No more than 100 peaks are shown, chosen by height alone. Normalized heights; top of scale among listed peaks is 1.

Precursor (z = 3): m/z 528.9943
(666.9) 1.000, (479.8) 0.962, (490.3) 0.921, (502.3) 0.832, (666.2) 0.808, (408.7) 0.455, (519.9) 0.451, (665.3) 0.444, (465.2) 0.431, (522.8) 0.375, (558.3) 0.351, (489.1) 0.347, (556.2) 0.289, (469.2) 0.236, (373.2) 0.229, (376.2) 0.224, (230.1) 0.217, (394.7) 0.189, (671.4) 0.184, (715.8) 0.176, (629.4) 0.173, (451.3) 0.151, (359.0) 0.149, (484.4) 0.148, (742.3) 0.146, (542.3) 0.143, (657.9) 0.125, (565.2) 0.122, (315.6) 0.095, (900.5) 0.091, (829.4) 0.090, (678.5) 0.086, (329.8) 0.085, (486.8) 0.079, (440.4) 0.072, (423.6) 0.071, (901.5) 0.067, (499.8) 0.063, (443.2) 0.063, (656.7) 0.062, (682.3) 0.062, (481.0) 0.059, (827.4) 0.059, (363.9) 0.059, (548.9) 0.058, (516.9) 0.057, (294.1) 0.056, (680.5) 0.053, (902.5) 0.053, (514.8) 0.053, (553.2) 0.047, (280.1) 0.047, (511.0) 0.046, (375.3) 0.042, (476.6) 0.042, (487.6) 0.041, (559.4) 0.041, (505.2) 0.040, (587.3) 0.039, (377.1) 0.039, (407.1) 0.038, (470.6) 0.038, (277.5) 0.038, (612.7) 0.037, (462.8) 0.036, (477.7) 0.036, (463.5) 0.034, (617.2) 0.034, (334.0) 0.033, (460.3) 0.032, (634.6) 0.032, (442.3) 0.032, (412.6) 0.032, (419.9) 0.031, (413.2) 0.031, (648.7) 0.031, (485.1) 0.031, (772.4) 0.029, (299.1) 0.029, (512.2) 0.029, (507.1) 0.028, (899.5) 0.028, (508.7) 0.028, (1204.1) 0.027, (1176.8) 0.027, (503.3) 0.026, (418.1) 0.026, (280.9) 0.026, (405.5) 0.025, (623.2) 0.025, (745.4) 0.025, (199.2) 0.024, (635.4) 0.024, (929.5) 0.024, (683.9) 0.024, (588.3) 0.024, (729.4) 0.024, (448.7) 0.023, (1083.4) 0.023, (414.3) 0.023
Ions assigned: 376.2 y1 +K[TMT6plex], 489.1 y2 +I, 587.3 b1 +[TMT6plex]-K[TMT6plex], 329.8 b2²⁺ +A, 745.4 b3 +S, 373.2 b3²⁺, 408.7 b4²⁺ +A, 929.5 b5 +I, 465.2 b5²⁺, 558.3 y3-H3PO4, 671.4 y4-H3PO4, 829.4 y6-H3PO4, 900.5 y7-H3PO4, 451.3 y7-H3PO4²⁺, 556.2 b7-H3PO4²⁺, 522.8 precursor-H2O³⁺, 377.1 y1+i, 901.5 y7-H3PO4+i
Putative peptide: [TMT6plex]-K[TMT6plex]ASAIS[Phospho]IK[TMT6plex] [firm]
Calculated mass: 1583.9620 Da
Precursor error: -0.6 ppm
Organism: Homo sapiens
Neutral mass: 1583.961 Da
Stretches of unproven order: none

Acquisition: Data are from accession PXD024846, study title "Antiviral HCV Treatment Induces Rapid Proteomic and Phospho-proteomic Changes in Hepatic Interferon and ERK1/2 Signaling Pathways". The sample analysed here came from Homo sapiens. Sample details: material: liver biopsy; clinical group: chronic hepatitis C virus infection; treatment: before and after direct-acting antiviral therapy mixed in TMT plex. The spectra were recorded on Orbitrap Fusion. Fragments were measured at unit resolution, so match them within 0.5 m/z.